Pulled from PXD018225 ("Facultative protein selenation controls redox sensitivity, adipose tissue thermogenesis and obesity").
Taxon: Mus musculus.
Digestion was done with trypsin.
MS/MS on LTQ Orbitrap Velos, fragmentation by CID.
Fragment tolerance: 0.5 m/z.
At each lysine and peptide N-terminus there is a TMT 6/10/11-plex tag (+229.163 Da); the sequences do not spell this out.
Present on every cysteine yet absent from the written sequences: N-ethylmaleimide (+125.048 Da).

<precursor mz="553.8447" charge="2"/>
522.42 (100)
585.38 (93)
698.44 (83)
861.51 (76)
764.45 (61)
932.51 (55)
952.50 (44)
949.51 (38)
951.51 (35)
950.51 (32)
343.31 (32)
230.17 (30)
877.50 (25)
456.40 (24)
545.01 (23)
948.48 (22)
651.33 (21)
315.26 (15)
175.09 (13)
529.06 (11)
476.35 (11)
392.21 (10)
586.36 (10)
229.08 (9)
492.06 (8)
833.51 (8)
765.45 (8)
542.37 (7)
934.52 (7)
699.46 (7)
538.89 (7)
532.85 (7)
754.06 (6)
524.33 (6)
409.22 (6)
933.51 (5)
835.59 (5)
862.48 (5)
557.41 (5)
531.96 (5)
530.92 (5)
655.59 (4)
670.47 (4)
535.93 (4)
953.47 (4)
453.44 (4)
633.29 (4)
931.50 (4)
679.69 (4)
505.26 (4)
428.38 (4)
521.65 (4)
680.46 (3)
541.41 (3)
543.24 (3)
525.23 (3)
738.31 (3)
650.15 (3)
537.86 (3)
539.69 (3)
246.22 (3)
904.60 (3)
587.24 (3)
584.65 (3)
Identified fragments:
175.09 → y1
246.22 → y2
409.22 → y3
522.42 → y4
651.33 → y5
764.45 → y6
343.31 → b1
456.40 → b2
585.38 → b3
698.44 → b4
861.51 → b5
932.51 → b6
229.08 → y2-NH3
392.21 → y3-NH3
505.26 → y4-NH3
633.29 → y5-H2O
315.26 → a1
428.38 → a2
557.41 → a3
670.47 → a4
833.51 → a5
904.60 → a6
545.01 → prec-H2O 2+
586.36 → b3 isotope
699.46 → b4 isotope
765.45 → y6 isotope
862.48 → b5 isotope
933.51 → b6 isotope
Likeliest peptide: ILELYAR
Confidence in the match: 70%
Runners-up: LLELYAR, 30%
Observed mass: 1105.675 Da